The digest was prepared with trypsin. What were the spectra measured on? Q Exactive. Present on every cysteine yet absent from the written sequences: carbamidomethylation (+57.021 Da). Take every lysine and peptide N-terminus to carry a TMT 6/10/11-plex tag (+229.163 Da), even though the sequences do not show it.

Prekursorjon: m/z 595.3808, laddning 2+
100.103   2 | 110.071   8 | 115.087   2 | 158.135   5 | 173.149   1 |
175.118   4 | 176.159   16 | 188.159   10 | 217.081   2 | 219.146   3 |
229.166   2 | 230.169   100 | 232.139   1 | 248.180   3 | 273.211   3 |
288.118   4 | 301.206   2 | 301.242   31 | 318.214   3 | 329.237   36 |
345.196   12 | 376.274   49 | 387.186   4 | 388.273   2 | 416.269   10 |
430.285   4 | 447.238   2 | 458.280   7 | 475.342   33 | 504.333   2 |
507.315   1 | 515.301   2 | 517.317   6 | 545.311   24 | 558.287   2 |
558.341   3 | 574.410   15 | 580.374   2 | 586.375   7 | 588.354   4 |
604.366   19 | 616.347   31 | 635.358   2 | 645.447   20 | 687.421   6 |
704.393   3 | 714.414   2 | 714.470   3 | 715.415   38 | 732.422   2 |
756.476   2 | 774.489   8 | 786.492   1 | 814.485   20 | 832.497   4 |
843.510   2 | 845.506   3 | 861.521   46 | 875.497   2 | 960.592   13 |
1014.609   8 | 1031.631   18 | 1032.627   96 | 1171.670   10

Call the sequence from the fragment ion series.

From precursor m/z 595.3808 and charge 2+, the neutral mass comes to 1188.747 Da.

y ions in order from the C-terminus, measured from water plus a proton (19.018):
y1 376.274: +357.256 = K(+229.16)
y2 475.342: +99.068 = V
y3 574.410: +99.068 = V
y4 645.447: +71.037 = A
y5 774.489: +129.042 = E
y6 861.521: +87.032 = S
The whole peptide (MH+) lies 328.23 above the last y ion, matching V with the terminal +229.16

b series | from N-terminus | start H+ (1.007):
b1 329.237: +328.230 = V with the terminal +229.16
b2 416.269: +87.032 = S
b3 545.311: +129.042 = E
b4 616.347: +71.036 = A
b5 715.415: +99.068 = V
b6 814.485: +99.070 = V
MH+ minus water minus the last b ion: 357.26 = K(+229.16)

The match is VSEAVVK (calculated mass 1188.748 Da).

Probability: 0.99
Peak labels: 217.081 = int. SE, 230.169 = whole tag, 288.118 = int. SEA, 301.242 = a1, 329.237 = b1, 376.274 = y1, 387.186 = int. SEAV, 388.273 = a2, 416.269 = b2, 475.342 = y2, 517.317 = a3, 545.311 = b3, 574.410 = y3, 586.375 = precursor-18^2+, 588.354 = a4, 616.347 = b4, 645.447 = y4, 687.421 = a5, 715.415 = b5, 756.476 = y5-18, 774.489 = y5, 786.492 = a6, 814.485 = b6, 843.510 = y6-18, 861.521 = y6